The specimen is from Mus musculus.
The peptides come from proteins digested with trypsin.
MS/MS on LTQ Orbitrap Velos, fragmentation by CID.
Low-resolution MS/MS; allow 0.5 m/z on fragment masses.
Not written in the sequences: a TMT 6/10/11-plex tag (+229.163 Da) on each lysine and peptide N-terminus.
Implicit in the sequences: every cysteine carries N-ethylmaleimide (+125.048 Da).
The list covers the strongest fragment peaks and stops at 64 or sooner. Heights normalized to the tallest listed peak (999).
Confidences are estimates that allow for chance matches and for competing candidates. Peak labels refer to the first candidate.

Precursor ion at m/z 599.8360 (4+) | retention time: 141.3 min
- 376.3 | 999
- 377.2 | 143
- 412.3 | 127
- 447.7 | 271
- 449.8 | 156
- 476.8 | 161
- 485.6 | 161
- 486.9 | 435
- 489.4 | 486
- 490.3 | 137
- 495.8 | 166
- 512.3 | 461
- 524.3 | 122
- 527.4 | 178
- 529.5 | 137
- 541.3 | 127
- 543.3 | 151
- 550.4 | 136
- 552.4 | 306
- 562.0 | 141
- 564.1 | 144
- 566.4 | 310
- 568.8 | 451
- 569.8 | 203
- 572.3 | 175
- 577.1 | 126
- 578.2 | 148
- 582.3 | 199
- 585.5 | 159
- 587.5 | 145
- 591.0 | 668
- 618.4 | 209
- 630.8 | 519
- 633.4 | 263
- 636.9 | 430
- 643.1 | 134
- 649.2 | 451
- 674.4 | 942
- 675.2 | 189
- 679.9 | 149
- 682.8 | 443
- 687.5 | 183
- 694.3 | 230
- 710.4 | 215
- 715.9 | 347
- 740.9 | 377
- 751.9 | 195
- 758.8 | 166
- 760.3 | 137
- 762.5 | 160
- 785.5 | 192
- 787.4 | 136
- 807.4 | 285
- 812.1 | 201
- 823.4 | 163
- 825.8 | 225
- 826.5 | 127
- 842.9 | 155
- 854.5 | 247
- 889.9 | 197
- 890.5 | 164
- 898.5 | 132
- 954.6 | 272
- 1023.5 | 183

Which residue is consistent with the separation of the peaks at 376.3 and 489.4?
With a residue mass of 113.1, leucine or isoleucine (L/I) matches the gap of 113.1.

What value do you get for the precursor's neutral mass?
2395.315 Da, i.e. (m/z − 1.00728) × 4.

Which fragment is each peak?
376.3: y1 +K; 489.4: y2 +L; 618.4: y3 +E; 566.4: y9++; 630.8: y10++ +E; 687.5: y11++ +L; 751.9: y12++ +E; 787.4: y13++ +A; 524.3: b2 +YM; 710.4: b4 +SV; 823.4: b5 +I; 1023.5: b7 +AE; 633.4: b9++ +LE; 740.9: b11++ +QS; 854.5: b14++ +GLG; 889.9: b15++ +A; 954.6: b16++ +E; 898.5: y7-H2O; 377.2: y1 13C; 490.3: y2 13C

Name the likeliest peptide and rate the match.
YMSVIAELEQSGLGAELK
Confidence in the match: 99%

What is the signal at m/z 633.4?
m/z 633.4 is labelled b9++, which refers to the first 9 residues (YMSVIAELE), charge 2+.